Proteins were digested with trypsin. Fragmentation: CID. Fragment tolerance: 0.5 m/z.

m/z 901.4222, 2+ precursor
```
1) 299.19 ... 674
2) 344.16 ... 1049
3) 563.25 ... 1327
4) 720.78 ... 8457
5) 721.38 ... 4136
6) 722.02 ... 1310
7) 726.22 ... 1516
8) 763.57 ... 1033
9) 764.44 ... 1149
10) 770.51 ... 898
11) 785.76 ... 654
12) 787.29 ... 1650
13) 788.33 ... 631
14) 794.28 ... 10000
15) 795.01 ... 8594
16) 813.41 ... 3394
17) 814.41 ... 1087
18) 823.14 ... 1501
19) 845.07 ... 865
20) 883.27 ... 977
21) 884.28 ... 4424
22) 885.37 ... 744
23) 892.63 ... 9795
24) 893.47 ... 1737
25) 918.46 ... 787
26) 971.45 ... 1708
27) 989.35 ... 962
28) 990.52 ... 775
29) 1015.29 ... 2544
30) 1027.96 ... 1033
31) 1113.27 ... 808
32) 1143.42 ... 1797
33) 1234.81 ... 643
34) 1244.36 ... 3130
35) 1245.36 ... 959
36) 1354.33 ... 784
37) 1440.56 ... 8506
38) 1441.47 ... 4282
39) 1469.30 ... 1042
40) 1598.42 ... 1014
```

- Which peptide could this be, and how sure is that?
  ITFPVTQMASYDDEGK
Probability: 0.99

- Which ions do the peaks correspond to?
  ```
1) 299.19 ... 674 [none]
2) 344.16 ... 1049 [b_3-H2O]
3) 563.25 ... 1327 [y_5]
4) 720.78 ... 8457 [y_13²⁺]
5) 721.38 ... 4136 [none]
6) 722.02 ... 1310 [none]
7) 726.22 ... 1516 [y_6]
8) 763.57 ... 1033 [none]
9) 764.44 ... 1149 [none]
10) 770.51 ... 898 [b_7-NH3]
11) 785.76 ... 654 [none]
12) 787.29 ... 1650 [b_7]
13) 788.33 ... 631 [b_7+i]
14) 794.28 ... 10000 [y_14²⁺]
15) 795.01 ... 8594 [none]
16) 813.41 ... 3394 [y_7]
17) 814.41 ... 1087 [y_7+i]
18) 823.14 ... 1501 [none]
19) 845.07 ... 865 [y_15²⁺]
20) 883.27 ... 977 [none]
21) 884.28 ... 4424 [y_8]
22) 885.37 ... 744 [y_8+i]
23) 892.63 ... 9795 [prec-H2O²⁺]
24) 893.47 ... 1737 [none]
25) 918.46 ... 787 [b_8]
26) 971.45 ... 1708 [b_9-H2O]
27) 989.35 ... 962 [b_9]
28) 990.52 ... 775 [b_9+i]
29) 1015.29 ... 2544 [y_9]
30) 1027.96 ... 1033 [none]
31) 1113.27 ... 808 [none]
32) 1143.42 ... 1797 [y_10]
33) 1234.81 ... 643 [none]
34) 1244.36 ... 3130 [y_11]
35) 1245.36 ... 959 [y_11+i]
36) 1354.33 ... 784 [b_12]
37) 1440.56 ... 8506 [y_13]
38) 1441.47 ... 4282 [y_13+i]
39) 1469.30 ... 1042 [none]
40) 1598.42 ... 1014 [b_14]
```

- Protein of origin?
  Beta-glucosidase (SAMN02745229_03233, A0A1M6BW99, Butyrivibrio fibrisolvens), residues 421 to 436.

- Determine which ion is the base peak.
  The identity of the m/z 794.28 peak is y_14²⁺: the last 14 residues (FPVTQMASYDDEGK), charge 2+.

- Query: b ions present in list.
  b7, b8, b9, b12 and b14.